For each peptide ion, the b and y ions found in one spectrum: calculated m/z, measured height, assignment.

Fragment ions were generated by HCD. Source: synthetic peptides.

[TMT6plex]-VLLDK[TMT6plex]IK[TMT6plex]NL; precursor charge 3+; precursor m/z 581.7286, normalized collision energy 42
132.102 2% [y1];
329.239 94% [b1];
442.323 58% [b2];
514.349 22% [b5^2];
537.376 100% [y5^2];
555.407 29% [b3];
570.891 14% [b6^2];
594.889 27% [y6^2];
603.403 49% [y3];
651.431 33% [y7^2];
670.434 95% [b4];
707.974 55% [y8^2];
716.487 28% [y4];
1188.772 10% [y6];
1301.856 7% [y7]

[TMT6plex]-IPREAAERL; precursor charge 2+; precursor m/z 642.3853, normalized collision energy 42
132.102 4% [y1];
288.203 32% [y2];
343.254 100% [b1];
363.229 5% [b4^2];
398.748 2% [b5^2];
417.246 2% [y3];
434.266 7% [b6^2];
471.262 23% [y8^2];
488.283 4% [y4];
498.787 19% [b7^2];
559.320 17% [y5];
576.838 22% [b8^2];
596.408 4% [b3];
688.362 11% [y6];
725.451 6% [b4];
796.488 3% [b5];
867.525 4% [b6];
941.516 12% [y8];
996.568 30% [b7]

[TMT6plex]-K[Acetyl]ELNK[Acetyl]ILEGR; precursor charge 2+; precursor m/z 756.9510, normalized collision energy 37
175.119 7% [y1];
232.140 20% [y2];
361.183 3% [y3];
400.276 11% [b1];
463.779 15% [b5^2];
474.267 3% [y4];
529.318 10% [b2];
587.351 3% [y5];
642.402 4% [b3];
756.445 7% [b4];
757.457 100% [y6];
871.500 3% [y7];
926.551 13% [b5];
984.584 5% [y8];
1039.635 6% [b6];
1113.626 6% [y9];
1152.719 2% [b7];
1281.762 2% [b8]

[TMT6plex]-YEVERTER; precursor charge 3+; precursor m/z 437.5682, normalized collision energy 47
175.119 100% [y1];
281.159 12% [y4^2];
304.162 24% [y2];
393.234 90% [b1];
395.214 9% [y6^2];
405.209 37% [y3];
459.736 7% [y7^2];
522.276 93% [b2];
621.345 9% [b3];
750.387 7% [b4]

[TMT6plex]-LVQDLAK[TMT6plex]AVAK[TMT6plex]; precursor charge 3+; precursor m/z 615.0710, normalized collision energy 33
343.254 21% [b1];
376.276 11% [y1];
442.323 13% [b2];
447.313 18% [y2];
487.842 9% [y5^2];
523.360 10% [y6^2];
546.381 14% [y3];
570.381 5% [b3];
579.902 100% [y7^2];
613.897 38% [b7^2];
617.418 19% [y4];
637.416 12% [y8^2];
649.416 27% [b8^2];
685.408 38% [b4];
698.950 21% [b9^2];
701.445 18% [y9^2];
734.469 7% [b10^2];
750.979 29% [y10^2];
798.492 3% [b5];
869.529 3% [b6]

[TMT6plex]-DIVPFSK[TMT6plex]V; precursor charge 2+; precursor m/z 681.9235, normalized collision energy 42
345.197 100% [b1];
458.281 65% [b2];
475.344 8% [y2];
557.350 36% [b3];
562.376 13% [y3];
654.402 2% [b4];
709.445 5% [y4];
801.471 2% [b5];
806.497 36% [y5];
905.566 4% [y6];
1018.650 1% [y7]

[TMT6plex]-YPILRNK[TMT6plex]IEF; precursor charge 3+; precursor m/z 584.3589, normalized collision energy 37
166.086 8% [y1];
295.129 1% [y2];
393.234 61% [b1];
436.781 10% [b5^2];
490.286 5% [b2];
493.803 4% [b6^2];
518.311 2% [y6^2];
574.853 5% [y7^2];
603.370 50% [b3];
631.395 1% [y8^2];
679.922 100% [y9^2];
716.454 22% [b4];
765.471 7% [y4];
879.514 17% [y5];
986.598 3% [b6];
1035.615 2% [y6];
1358.836 4% [y9]

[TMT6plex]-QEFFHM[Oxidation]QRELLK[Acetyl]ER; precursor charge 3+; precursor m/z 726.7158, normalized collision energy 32
120.081 10% [imm(F)];
175.119 100% [y1];
304.162 8% [y2];
358.229 28% [b1];
459.737 41% [b5^2];
474.267 11% [y3];
487.271 45% [b2];
533.255 9% [b6^2];
557.322 30% [y8^2];
587.351 16% [y4];
634.340 44% [b3];
699.370 37% [y10^2];
739.856 4% [b9^2];
781.408 70% [b4];
796.398 9% [b10^2];
829.478 45% [y6];
846.438 9% [y12^2];
852.940 11% [b11^2];
910.959 9% [y13^2];
918.467 17% [b5];
937.993 9% [b12^2];
1002.514 20% [b13^2]

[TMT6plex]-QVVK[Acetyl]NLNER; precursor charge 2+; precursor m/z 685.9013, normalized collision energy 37
175.119 100% [y1];
304.162 11% [y2];
358.229 89% [b1];
363.739 9% [b4^2];
418.204 6% [y3];
457.297 56% [b2];
531.289 7% [y4];
556.366 47% [b3];
645.331 8% [y5];
726.471 20% [b4];
815.437 12% [y6];
840.514 19% [b5];
914.505 11% [y7];
1013.574 11% [y8]

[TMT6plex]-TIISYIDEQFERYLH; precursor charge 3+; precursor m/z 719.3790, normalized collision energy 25
156.077 50% [y1];
269.161 3% [y2];
294.666 2% [y4^2];
432.722 2% [y6^2];
496.751 4% [y7^2];
557.386 3% [b3];
561.272 12% [y8^2];
618.786 3% [y9^2];
644.418 6% [b4];
675.328 5% [y10^2];
717.368 5% [y5];
807.481 12% [b5];
862.956 9% [b12^2];
864.436 9% [y6];
920.565 4% [b6];
944.488 25% [b13^2];
992.495 4% [y7];
1001.030 100% [b14^2];
1035.592 10% [b7];
1121.537 2% [y8];
1164.635 3% [b8];
1236.564 8% [y9]

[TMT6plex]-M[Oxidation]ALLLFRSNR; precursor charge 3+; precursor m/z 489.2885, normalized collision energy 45
175.119 100% [y1];
266.651 2% [y4^2];
289.162 14% [y2];
340.185 8% [y5^2];
376.194 53% [y3];
377.206 25% [b1];
396.727 10% [y6^2];
448.243 36% [b2];
453.269 11% [y7^2];
509.811 15% [y8^2];
532.295 2% [y4];
545.330 57% [y9^2];
545.836 29% [b7^2];
561.327 20% [b3];
589.352 2% [b8^2];
674.411 6% [b4];
679.363 5% [y5];
792.448 7% [y6];
905.532 6% [y7];
934.563 5% [b6];
1089.653 7% [y9]

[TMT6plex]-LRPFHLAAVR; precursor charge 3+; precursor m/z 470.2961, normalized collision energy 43
175.119 100% [y1];
250.181 4% [b2^2];
274.187 2% [y2];
333.706 7% [y6^2];
343.254 29% [b1];
372.242 7% [b4^2];
416.262 36% [y4];
440.771 58% [b5^2];
497.313 22% [b6^2];
499.355 2% [b2];
529.346 40% [y5];
532.832 13% [b7^2];
568.351 2% [b8^2];
666.405 16% [y6];
743.477 9% [b4];
813.473 4% [y7];
880.535 9% [b5];
910.526 18% [y8]